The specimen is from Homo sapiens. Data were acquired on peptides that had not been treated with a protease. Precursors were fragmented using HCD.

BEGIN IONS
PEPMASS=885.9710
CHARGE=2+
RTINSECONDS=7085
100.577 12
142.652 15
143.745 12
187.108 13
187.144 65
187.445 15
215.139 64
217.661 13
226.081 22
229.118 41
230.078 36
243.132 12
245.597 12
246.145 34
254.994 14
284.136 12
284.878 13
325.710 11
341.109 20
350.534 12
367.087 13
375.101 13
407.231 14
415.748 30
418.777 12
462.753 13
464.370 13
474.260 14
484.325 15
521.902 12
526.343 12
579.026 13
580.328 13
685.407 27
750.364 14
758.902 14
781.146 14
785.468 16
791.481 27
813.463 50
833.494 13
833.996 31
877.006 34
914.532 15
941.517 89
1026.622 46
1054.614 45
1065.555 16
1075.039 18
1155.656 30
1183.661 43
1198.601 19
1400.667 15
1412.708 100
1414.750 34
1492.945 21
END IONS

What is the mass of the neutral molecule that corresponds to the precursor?
(m/z − 1.00728) × 2 = 1769.927 Da.

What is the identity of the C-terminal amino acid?
L/I (leucine or isoleucine).

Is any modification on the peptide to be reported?
None.

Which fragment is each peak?
| m/z | ion |
|---|---|
| 246.145 | y2 +NL |
| 474.260 | y4 +DL |
| 215.139 | b2 +TL |
| 484.325 | b4 +IR |
| 685.407 | b6 +SN |
| 813.463 | b7 +Q |
| 407.231 | b7++ |
| 941.517 | b8 +Q |
| 1054.614 | b9 +L |
| 1183.661 | b10 +E |
| 1412.708 | b12 +ND |
| 229.118 | y2-NH3 |
| 462.753 | b8-NH3++ |
| 187.144 | a2 |
| 785.468 | a7 |
| 1155.656 | a10 |
| 230.078 | internal-ND |
| 243.132 | internal-LE |

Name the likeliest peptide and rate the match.
1. TLIRSNQQLENDLNL (prob. 0.99)

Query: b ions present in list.
b2, b4, b6, b7, b8, b9, b10 and b12.

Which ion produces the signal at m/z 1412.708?
Peak at m/z 1412.708, assigned b12: the first 12 residues (TLIRSNQQLEND), charge 1+.

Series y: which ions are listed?
y2 and y4.